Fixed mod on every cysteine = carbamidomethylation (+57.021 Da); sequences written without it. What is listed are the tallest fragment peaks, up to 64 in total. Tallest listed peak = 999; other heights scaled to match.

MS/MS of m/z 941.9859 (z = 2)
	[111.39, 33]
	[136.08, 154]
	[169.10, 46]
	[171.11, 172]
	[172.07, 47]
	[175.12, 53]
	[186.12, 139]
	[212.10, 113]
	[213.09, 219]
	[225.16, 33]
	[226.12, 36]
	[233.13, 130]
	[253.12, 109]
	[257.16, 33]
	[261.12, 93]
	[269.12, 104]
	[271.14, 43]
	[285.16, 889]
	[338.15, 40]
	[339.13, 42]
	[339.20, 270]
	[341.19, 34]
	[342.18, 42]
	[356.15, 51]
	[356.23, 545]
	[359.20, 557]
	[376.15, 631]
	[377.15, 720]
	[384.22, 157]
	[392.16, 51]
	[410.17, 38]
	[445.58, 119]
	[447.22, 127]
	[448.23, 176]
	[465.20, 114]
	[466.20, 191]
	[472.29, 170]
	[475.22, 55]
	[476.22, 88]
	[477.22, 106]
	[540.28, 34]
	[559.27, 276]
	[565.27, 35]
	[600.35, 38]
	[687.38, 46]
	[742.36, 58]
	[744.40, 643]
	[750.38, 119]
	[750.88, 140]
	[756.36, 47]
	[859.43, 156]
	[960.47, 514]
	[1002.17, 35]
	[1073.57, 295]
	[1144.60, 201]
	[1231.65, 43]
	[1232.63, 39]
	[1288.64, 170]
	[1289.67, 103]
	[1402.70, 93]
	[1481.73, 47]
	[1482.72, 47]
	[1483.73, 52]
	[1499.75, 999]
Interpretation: LGNVPNGSALTDGSQLPSR (prob. 99%)
Elemental formula: C78H131N25O29
Calculated monoisotopic mass: 1881.9545 Da
Mass error: +1.5 ppm
Protein's organism: Homo sapiens
Neutral mass: 1881.957 Da
Residues whose order the peaks leave open: L1-G2, G7-S8, P17-S18
Matched peaks: 171.11 -> b2, 172.07 -> internal GN, 175.12 -> y1, 212.10 -> internal PN, 257.16 -> a3, 269.12 -> internal PNG, 271.14 -> internal GNV, 285.16 -> b3, 339.20 -> internal QLP, 341.19 -> y3-H2O, 342.18 -> y3-NH3, 356.15 -> internal PNGS, 356.23 -> a4, 359.20 -> y3, 384.22 -> b4, 472.29 -> y4, 540.28 -> internal PNGSAL, 600.35 -> y5, 687.38 -> y6, 744.40 -> y7, 750.38 -> y15++, 750.88 -> y15++ 13C, 859.43 -> y8, 960.47 -> y9, 1073.57 -> y10, 1144.60 -> y11, 1288.64 -> y13, 1402.70 -> y14, 1481.73 -> y15-H2O, 1482.72 -> y15-NH3, 1483.73 -> y15-NH3 13C, 1499.75 -> y15

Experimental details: The sample is from Homo sapiens. Tandem mass spectra were obtained by HCD.